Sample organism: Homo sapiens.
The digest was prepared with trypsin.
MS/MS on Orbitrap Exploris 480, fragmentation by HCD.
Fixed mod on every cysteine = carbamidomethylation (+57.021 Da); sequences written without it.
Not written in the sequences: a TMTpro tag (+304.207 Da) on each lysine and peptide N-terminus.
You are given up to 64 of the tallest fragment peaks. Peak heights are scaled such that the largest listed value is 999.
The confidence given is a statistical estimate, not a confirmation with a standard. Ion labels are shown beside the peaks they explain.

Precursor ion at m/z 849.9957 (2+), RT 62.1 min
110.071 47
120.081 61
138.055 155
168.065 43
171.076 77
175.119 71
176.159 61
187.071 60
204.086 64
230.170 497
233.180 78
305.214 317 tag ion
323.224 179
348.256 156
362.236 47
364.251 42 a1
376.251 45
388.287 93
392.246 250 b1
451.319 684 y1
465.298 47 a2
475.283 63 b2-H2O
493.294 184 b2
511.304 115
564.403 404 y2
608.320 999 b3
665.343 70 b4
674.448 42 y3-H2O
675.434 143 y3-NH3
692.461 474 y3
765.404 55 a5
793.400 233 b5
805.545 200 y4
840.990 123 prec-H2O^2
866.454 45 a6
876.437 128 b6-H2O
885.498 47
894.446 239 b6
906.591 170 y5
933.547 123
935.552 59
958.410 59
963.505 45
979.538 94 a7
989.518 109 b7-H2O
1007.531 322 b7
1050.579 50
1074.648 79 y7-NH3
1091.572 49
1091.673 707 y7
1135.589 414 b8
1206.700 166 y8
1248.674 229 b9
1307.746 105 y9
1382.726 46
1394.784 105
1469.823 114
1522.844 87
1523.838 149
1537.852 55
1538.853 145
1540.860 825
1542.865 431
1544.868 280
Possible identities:
- STN[+0.9840]GQTIQLK	99%
Modifications: deamidation on N3 | Elemental formula: C61[13C]14H129N15[15N]4O24 | Monoisotopic mass: 1697.9809 Da | Bond coverage: 9 of 9 | Protein: Osteomodulin (OMD, Q99983) | Residues: 367-376 | Measured neutral mass: 1697.977 Da | Order taken from the database: none